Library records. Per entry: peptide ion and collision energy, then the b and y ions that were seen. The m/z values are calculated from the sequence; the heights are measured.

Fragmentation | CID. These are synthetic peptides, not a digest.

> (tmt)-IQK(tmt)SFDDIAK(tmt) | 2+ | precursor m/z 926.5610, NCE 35
Masse 343.254 Int. 0.060 = b1
Masse 376.276 Int. 0.220 = y1
Masse 447.313 Int. 0.150 = y2
Masse 471.313 Int. 0.040 = b2
Masse 560.397 Int. 0.770 = y3
Masse 589.353 Int. 0.150 = b6++
Masse 646.866 Int. 0.200 = b7++
Masse 675.424 Int. 0.730 = y4
Masse 691.408 Int. 0.060 = y8++
Masse 703.408 Int. 0.050 = b8++
Masse 738.927 Int. 0.080 = b9++
Masse 755.438 Int. 0.170 = y9++
Masse 790.451 Int. 0.080 = y5
Masse 828.571 Int. 0.160 = b3
Masse 915.603 Int. 0.040 = b4
Masse 937.519 Int. 0.070 = y6
Masse 1024.551 Int. 0.210 = y7
Masse 1062.671 Int. 0.060 = b5
Masse 1177.698 Int. 0.930 = b6
Masse 1292.725 Int. 1.000 = b7
Masse 1381.809 Int. 0.080 = y8
Masse 1405.809 Int. 0.140 = b8
Masse 1476.846 Int. 0.250 = b9
Masse 1509.868 Int. 0.080 = y9

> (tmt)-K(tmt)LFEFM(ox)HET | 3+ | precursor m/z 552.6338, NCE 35
Masse 249.108 Int. 0.048 = y2
Masse 267.105 Int. 0.048 = y4++
Masse 386.167 Int. 0.048 = y3
Masse 424.294 Int. 0.095 = b3++
Masse 488.815 Int. 0.238 = b4++
Masse 562.349 Int. 0.238 = b5++
Masse 635.867 Int. 0.619 = b6++
Masse 704.397 Int. 1.000 = b7++

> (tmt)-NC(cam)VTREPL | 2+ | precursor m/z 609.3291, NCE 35
Masse 229.155 Int. 0.158 = y2
Masse 344.213 Int. 0.105 = b1
Masse 430.734 Int. 0.351 = b5++
Masse 437.726 Int. 0.018 = y7++
Masse 495.255 Int. 1.000 = b6++
Masse 504.244 Int. 0.158 = b2
Masse 514.298 Int. 0.053 = y4
Masse 543.782 Int. 0.333 = b7++
Masse 603.312 Int. 0.105 = b3
Masse 615.346 Int. 0.035 = y5
Masse 704.360 Int. 0.105 = b4
Masse 714.414 Int. 0.053 = y6
Masse 860.461 Int. 0.053 = b5
Masse 874.445 Int. 0.105 = y7
Masse 989.504 Int. 0.088 = b6

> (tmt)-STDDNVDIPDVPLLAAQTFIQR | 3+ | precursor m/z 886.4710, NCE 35
Masse 303.178 Int. 0.040 = y2
Masse 396.722 Int. 0.010 = y6++
Masse 416.262 Int. 0.120 = y3
Masse 524.301 Int. 0.020 = y9++
Masse 533.277 Int. 0.030 = b3
Masse 563.330 Int. 0.240 = y4
Masse 580.843 Int. 0.010 = y10++
Masse 629.369 Int. 0.260 = y11++
Masse 648.304 Int. 0.040 = b4
Masse 664.378 Int. 0.170 = y5
Masse 678.904 Int. 0.020 = y12++
Masse 736.417 Int. 0.020 = y13++
Masse 762.347 Int. 0.070 = b5
Masse 784.943 Int. 0.330 = y14++
Masse 792.436 Int. 0.240 = y6
Masse 861.415 Int. 0.120 = b6
Masse 863.473 Int. 0.370 = y7
Masse 898.999 Int. 0.020 = y16++
Masse 934.510 Int. 0.160 = y8
Masse 948.533 Int. 0.030 = y17++
Masse 976.442 Int. 0.150 = b7
Masse 1005.555 Int. 0.010 = y18++
Masse 1047.595 Int. 0.060 = y9
Masse 1089.526 Int. 1.000 = b8
Masse 1120.582 Int. 0.020 = y20++
Masse 1160.679 Int. 0.030 = y10
Masse 1171.105 Int. 0.020 = y21++
Masse 1186.579 Int. 0.020 = b9
Masse 1257.731 Int. 0.260 = y11
Masse 1301.606 Int. 0.030 = b10
Masse 1356.800 Int. 0.010 = y12
Masse 1400.674 Int. 0.300 = b11
Masse 1471.827 Int. 0.020 = y13
Masse 1568.880 Int. 0.070 = y14
Masse 1610.811 Int. 0.020 = b13
Masse 1723.895 Int. 0.010 = b14

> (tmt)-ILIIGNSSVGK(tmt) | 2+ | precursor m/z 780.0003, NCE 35
Masse 343.254 Int. 0.310 = b1
Masse 376.276 Int. 0.160 = y1
Masse 410.740 Int. 0.010 = y6++
Masse 433.297 Int. 0.250 = y2
Masse 456.338 Int. 0.520 = b2
Masse 532.366 Int. 0.100 = y3
Masse 569.422 Int. 0.770 = b3
Masse 608.877 Int. 0.010 = y10++
Masse 619.398 Int. 0.160 = y4
Masse 682.506 Int. 0.580 = b4
Masse 706.430 Int. 0.200 = y5
Masse 739.528 Int. 0.170 = b5
Masse 820.473 Int. 0.180 = y6
Masse 853.571 Int. 0.140 = b6
Masse 877.494 Int. 1.000 = y7
Masse 940.603 Int. 0.120 = b7
Masse 990.578 Int. 0.830 = y8
Masse 1027.635 Int. 0.070 = b8
Masse 1103.662 Int. 0.420 = y9
Masse 1126.703 Int. 0.140 = b9
Masse 1183.725 Int. 0.090 = b10
Masse 1216.746 Int. 0.490 = y10

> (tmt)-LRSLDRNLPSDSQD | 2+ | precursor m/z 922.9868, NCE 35
Masse 499.355 Int. 0.030 = b2
Masse 542.825 Int. 0.015 = b7++
Masse 586.387 Int. 0.015 = b3
Masse 599.367 Int. 0.045 = b8++
Masse 630.297 Int. 0.030 = y11++
Masse 648.247 Int. 0.076 = y6
Masse 691.409 Int. 0.061 = b10++
Masse 699.471 Int. 0.045 = b4
Masse 748.923 Int. 1.000 = b11++
Masse 761.331 Int. 0.030 = y7
Masse 792.439 Int. 0.015 = b12++
Masse 814.498 Int. 0.545 = b5
Masse 856.468 Int. 0.439 = b13++
Masse 875.374 Int. 0.015 = y8
Masse 970.600 Int. 0.015 = b6
Masse 1031.475 Int. 0.333 = y9
Masse 1197.727 Int. 0.030 = b8
Masse 1346.618 Int. 0.015 = y12

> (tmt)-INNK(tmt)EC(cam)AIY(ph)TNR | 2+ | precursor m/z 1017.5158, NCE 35
Masse 343.254 Int. 0.030 = b1
Masse 390.210 Int. 0.010 = y3
Masse 457.297 Int. 0.020 = b2
Masse 553.720 Int. 0.010 = y8++
Masse 571.340 Int. 0.030 = b3
Masse 633.239 Int. 0.040 = y4
Masse 701.400 Int. 0.020 = b8++
Masse 732.349 Int. 0.010 = y9++
Masse 746.323 Int. 0.020 = y5
Masse 789.371 Int. 0.030 = y10++
Masse 817.360 Int. 0.050 = y6
Masse 822.915 Int. 0.020 = b9++
Masse 846.392 Int. 0.080 = y11++
Masse 873.439 Int. 0.010 = b10++
Masse 928.598 Int. 0.080 = b4
Masse 930.460 Int. 0.080 = b11++
Masse 977.391 Int. 1.000 = y7
Masse 1057.641 Int. 0.110 = b5
Masse 1106.434 Int. 0.020 = y8
Masse 1217.671 Int. 0.020 = b6
Masse 1288.708 Int. 0.040 = b7
Masse 1401.792 Int. 0.060 = b8
Masse 1644.822 Int. 0.020 = b9
Masse 1691.777 Int. 0.010 = y11
Masse 1859.913 Int. 0.030 = b11

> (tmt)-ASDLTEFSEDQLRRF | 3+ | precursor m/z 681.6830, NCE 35
Masse 301.207 Int. 0.050 = b1
Masse 322.187 Int. 0.100 = y2
Masse 360.219 Int. 0.750 = y5++
Masse 417.733 Int. 0.300 = y6++
Masse 503.266 Int. 0.550 = b3
Masse 525.770 Int. 0.150 = y8++
Masse 599.304 Int. 1.000 = y9++
Masse 616.350 Int. 0.200 = b4
Masse 663.826 Int. 0.050 = y10++
Masse 717.398 Int. 0.200 = b5
Masse 719.431 Int. 0.100 = y5
Masse 770.891 Int. 0.850 = y12++
Masse 828.405 Int. 0.100 = y13++
Masse 834.458 Int. 0.100 = y6
Masse 846.441 Int. 0.650 = b6
Masse 861.431 Int. 0.300 = b13++
Masse 871.921 Int. 0.200 = y14++
Masse 993.509 Int. 0.100 = b7
Masse 1209.584 Int. 0.050 = b9
Masse 1324.611 Int. 0.300 = b10
Masse 1326.644 Int. 0.150 = y10

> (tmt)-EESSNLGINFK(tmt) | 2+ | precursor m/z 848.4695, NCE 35
Masse 359.213 Int. 0.279 = b1
Masse 376.276 Int. 0.443 = y1
Masse 460.792 Int. 0.013 = y6++
Masse 488.255 Int. 0.405 = b2
Masse 523.344 Int. 0.291 = y2
Masse 575.287 Int. 0.152 = b3
Masse 637.387 Int. 0.734 = y3
Masse 662.319 Int. 0.114 = b4
Masse 750.471 Int. 0.304 = y4
Masse 776.362 Int. 0.646 = b5
Masse 807.493 Int. 1.000 = y5
Masse 889.446 Int. 0.620 = b6
Masse 920.577 Int. 0.291 = y6
Masse 946.468 Int. 0.570 = b7
Masse 1034.620 Int. 0.190 = y7
Masse 1059.552 Int. 0.506 = b8
Masse 1121.652 Int. 0.240 = y8
Masse 1173.595 Int. 0.367 = b9
Masse 1208.684 Int. 0.544 = y9
Masse 1320.663 Int. 0.253 = b10
Masse 1337.726 Int. 0.266 = y10

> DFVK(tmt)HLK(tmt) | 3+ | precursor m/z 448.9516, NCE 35
Masse 245.184 Int. 0.010 = y2++
Masse 263.103 Int. 0.160 = b2
Masse 313.713 Int. 0.380 = y3++
Masse 360.218 Int. 0.040 = b4++
Masse 362.171 Int. 0.330 = b3
Masse 376.276 Int. 1.000 = y1
Masse 428.748 Int. 0.640 = b5++
Masse 485.290 Int. 0.640 = b6++
Masse 489.360 Int. 0.640 = y2
Masse 492.342 Int. 0.520 = y4++
Masse 541.876 Int. 0.140 = y5++
Masse 626.419 Int. 0.290 = y3
Masse 719.429 Int. 0.220 = b4
Masse 856.488 Int. 0.010 = b5